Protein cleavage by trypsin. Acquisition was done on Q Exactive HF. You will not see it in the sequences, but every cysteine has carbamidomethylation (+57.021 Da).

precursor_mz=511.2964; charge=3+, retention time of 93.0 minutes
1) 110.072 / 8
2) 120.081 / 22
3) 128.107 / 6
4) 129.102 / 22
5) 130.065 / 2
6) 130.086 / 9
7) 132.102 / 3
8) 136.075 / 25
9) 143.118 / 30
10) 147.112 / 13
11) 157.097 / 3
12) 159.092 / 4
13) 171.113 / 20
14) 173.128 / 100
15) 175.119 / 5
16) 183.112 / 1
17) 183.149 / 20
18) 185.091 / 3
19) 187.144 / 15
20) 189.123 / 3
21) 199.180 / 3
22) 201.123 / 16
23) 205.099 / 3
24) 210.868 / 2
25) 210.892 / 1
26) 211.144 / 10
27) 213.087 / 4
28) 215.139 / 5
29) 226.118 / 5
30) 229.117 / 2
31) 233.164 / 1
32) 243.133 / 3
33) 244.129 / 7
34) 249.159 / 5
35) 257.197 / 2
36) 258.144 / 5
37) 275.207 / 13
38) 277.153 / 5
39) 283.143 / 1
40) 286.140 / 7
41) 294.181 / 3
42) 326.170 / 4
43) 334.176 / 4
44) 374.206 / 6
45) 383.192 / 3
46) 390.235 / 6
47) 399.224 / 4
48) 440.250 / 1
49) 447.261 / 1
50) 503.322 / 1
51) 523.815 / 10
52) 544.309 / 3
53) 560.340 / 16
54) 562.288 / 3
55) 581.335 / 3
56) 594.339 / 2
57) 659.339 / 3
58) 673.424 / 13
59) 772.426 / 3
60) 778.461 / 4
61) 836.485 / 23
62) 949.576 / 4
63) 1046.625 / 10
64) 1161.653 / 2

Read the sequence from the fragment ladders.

The precursor, m/z 511.2964 with charge state 3+, has neutral mass 1530.867 Da.

Stepping through the y ions from the C-terminus, beginning from water plus a proton (19.018):
y1 147.112: +128.094 = K
y2 275.207: +128.095 = K
y3 390.235: +115.028 = D
y4 503.322: +113.087 = L/I
y5 560.340: +57.018 = G
y6 673.424: +113.084 = L/I
y7 836.485: +163.061 = Y
y8 949.576: +113.091 = L/I
y9 1046.625: +97.049 = P
y10 1161.653: +115.028 = D
Last y ion to whole peptide (MH+): 370.22 = a gap of unknown composition

We read the b series from the N-terminus, starting from a proton (1.007):
b2 201.123: +200.116 = perhaps L/I + S, or T + V (order unknown)
b3 258.144: +57.021 = G

The complement of y 1161.653 lies 113.08 from b 258.144: L/I

The steps fix [200.116]GLDPLYLGLDKK, where a mass stands for residues that they leave open. Leu and Ile weigh the same, so both are written L.

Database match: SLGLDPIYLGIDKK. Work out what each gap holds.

SL accounts for the 200.116 gap (calc. 200.116).
The whole peptide comes to 1530.866 Da, against 1530.867 measured.

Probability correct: 99%
Labelled peaks:
129.10,y1-H2O
130.09,y1-NH3
136.08,immonium Y
143.12,internal LG-CO
147.11,y1
171.11,internal LG
173.13,a2
183.11,b2-H2O
183.15,internal PI-CO
185.09,internal DP-CO
201.12,b2
211.14,internal PI
213.09,internal DP
229.12,internal LD
244.13,internal DK
249.16,internal IY-CO
257.20,y2-H2O
258.14,b3
275.21,y2
277.15,internal IY
286.14,internal GLD
326.17,internal LDP
334.18,internal YLG
374.21,internal PIY
383.19,internal GLDP
390.24,y3
399.22,internal LGLD
447.26,internal IYLG
503.32,y4
523.82,y9²⁺
544.31,internal PIYLG
560.34,y5
581.34,y10²⁺
673.42,y6
836.49,y7
949.58,y8
1046.63,y9
1161.65,y10